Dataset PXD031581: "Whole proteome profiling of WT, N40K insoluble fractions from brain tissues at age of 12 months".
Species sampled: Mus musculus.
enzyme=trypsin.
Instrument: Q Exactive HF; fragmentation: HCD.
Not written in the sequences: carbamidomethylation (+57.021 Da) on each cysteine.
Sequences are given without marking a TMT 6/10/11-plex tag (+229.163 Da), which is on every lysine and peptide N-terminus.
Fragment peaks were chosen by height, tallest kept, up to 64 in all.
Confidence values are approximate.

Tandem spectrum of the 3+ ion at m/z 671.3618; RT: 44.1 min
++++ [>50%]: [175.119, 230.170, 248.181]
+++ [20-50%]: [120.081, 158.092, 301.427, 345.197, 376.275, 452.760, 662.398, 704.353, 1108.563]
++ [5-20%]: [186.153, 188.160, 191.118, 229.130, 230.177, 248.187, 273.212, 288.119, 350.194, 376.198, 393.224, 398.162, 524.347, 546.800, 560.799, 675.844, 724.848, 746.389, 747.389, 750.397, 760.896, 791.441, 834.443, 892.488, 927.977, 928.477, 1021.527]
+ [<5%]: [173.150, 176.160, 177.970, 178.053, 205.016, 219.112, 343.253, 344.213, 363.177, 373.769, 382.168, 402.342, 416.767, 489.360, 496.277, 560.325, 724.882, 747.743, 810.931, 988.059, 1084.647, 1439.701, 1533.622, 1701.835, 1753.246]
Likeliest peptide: DKSDSETEGLVFAR (confident)
PTMs: only the fixed ones
Chemical formula: C81[13C]8H144N20[15N]2O30
Precursor mass error: +0.4 ppm
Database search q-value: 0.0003
Species: Mus musculus
Precursor neutral mass: 2011.064 Da
Marked peaks:
whole tag	230.17
y1	175.12
b4++	452.76
b9++	704.35
y10	1108.56
immonium F	120.08
y6	662.40
y1-NH3	158.09
b1	345.20
b8++	675.84
y8	892.49
y3-NH3	376.20
y2-NH3	229.13
b6++	560.80
y9	1021.53
y7	791.44
y3	393.22
y13++	834.44
TEG internal	288.12
b10++	760.90
FA-CO internal	191.12
FA internal	219.11
b5++	496.28
KSD internal	560.33